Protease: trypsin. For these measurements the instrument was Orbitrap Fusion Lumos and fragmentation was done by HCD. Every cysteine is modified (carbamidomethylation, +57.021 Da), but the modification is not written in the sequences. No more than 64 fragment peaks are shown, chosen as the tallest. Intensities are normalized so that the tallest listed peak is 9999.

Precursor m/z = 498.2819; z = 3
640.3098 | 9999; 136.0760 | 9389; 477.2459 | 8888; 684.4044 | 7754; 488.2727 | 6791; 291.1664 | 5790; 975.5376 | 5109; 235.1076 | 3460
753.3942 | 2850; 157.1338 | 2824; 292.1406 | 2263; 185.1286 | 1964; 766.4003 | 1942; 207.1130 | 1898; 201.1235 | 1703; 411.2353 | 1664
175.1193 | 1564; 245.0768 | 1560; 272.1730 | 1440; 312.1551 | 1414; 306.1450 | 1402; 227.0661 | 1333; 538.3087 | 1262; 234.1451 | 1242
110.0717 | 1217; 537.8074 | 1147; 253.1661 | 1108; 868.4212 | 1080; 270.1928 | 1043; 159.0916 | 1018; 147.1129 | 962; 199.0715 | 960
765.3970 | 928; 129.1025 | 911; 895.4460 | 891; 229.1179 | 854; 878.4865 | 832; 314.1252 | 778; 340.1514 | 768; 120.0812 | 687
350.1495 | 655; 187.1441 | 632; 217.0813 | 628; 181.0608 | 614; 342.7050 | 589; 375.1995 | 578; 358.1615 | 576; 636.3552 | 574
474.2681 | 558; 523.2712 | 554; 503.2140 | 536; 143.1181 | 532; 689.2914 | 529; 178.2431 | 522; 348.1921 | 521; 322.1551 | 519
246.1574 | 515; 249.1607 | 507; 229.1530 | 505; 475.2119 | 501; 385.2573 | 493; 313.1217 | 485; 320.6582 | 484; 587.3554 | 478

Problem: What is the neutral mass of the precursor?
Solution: Subtract 1.00728 from the m/z and multiply the result by 3: 1491.824 Da.

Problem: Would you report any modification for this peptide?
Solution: No, nothing to report.

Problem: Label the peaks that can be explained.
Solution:
m/z 136.0760: immonium Y
m/z 684.4044: y6
m/z 488.2727: y9++
m/z 975.5376: y9
m/z 157.1338: a2
m/z 292.1406: internal PGH
m/z 185.1286: b2
m/z 411.2353: y7++
m/z 175.1193: y1
m/z 306.1450: internal AYA
m/z 538.3087: y10++ 13C
m/z 110.0717: immonium H
m/z 537.8074: y10++
m/z 878.4865: y8
m/z 342.7050: y6++
m/z 375.1995: y3
m/z 474.2681: y4
m/z 348.1921: b3
m/z 587.3554: y5

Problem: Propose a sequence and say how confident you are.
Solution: LAYAVPGHPLVAER
ID confidence: near certain
Could also be: -
Likely also present: EDIYWGSK, charge 2, m/z 499.24; its peaks: y1 147.1129, y2 234.1451, b2 245.0768, y3 291.1664, b3 358.1615, y4 477.2459, y5 640.3098, y6 753.3942, y7 868.4212